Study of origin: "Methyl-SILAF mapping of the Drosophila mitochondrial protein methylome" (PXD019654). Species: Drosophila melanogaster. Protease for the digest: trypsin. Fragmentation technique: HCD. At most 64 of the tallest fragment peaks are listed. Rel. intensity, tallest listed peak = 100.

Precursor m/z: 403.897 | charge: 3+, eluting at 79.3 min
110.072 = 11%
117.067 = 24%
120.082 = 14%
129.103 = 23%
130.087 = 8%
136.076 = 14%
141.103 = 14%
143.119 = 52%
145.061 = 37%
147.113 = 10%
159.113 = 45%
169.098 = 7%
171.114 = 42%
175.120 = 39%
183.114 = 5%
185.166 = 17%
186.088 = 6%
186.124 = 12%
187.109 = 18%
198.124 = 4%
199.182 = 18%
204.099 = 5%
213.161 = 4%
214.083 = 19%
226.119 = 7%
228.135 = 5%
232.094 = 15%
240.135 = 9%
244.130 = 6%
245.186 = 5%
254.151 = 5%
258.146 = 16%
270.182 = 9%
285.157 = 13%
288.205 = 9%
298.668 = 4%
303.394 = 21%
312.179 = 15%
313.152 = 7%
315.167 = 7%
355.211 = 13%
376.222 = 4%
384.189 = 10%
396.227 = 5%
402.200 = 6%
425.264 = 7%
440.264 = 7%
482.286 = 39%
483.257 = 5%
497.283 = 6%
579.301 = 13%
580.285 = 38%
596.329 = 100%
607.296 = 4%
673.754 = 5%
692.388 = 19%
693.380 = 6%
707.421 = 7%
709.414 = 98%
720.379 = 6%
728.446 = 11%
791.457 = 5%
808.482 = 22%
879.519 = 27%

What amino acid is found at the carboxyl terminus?
Arginine [R].

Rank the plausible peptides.
SGSVAVLNGLHR
Reliability: 99%

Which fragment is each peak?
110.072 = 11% [imm(H)]
117.067 = 24% [a2+]
120.082 = 14% [none]
129.103 = 23% [none]
130.087 = 8% [none]
136.076 = 14% [none]
141.103 = 14% [none]
143.119 = 52% [internal VA-CO]
145.061 = 37% [b2+]
147.113 = 10% [none]
159.113 = 45% [internal SV-CO]
169.098 = 7% [internal SV-H2O]
171.114 = 42% [internal VA]
175.120 = 39% [y1+]
183.114 = 5% [none]
185.166 = 17% [internal VL-CO]
186.088 = 6% [none]
186.124 = 12% [none]
187.109 = 18% [internal SV]
198.124 = 4% [none]
199.182 = 18% [none]
204.099 = 5% [a3+]
213.161 = 4% [internal VL]
214.083 = 19% [b3-H2O+]
226.119 = 7% [internal GSV-H2O]
228.135 = 5% [internal LN]
232.094 = 15% [b3+]
240.135 = 9% [internal SVA-H2O]
244.130 = 6% [internal GSV]
245.186 = 5% [none]
254.151 = 5% [none]
258.146 = 16% [internal SVA]
270.182 = 9% [internal VAV]
285.157 = 13% [internal LNG]
288.205 = 9% [none]
298.668 = 4% [y5++]
303.394 = 21% [none]
312.179 = 15% [y2+]
313.152 = 7% [b4-H2O+]
315.167 = 7% [internal GSVA]
355.211 = 13% [y6++]
376.222 = 4% [none]
384.189 = 10% [b5-H2O+]
396.227 = 5% [y7-NH3++]
402.200 = 6% [b5+]
425.264 = 7% [y3+]
440.264 = 7% [y8++]
482.286 = 39% [y4+]
483.257 = 5% [b6-H2O+]
497.283 = 6% [none]
579.301 = 13% [y5-NH3+]
580.285 = 38% [none]
596.329 = 100% [y5+]
607.296 = 4% [none]
673.754 = 5% [none]
692.388 = 19% [y6-NH3+]
693.380 = 6% [none]
707.421 = 7% [none]
709.414 = 98% [y6+]
720.379 = 6% [none]
728.446 = 11% [none]
791.457 = 5% [y7-NH3+]
808.482 = 22% [y7+]
879.519 = 27% [y8+]

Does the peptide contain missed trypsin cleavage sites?
Missed cleavages: none.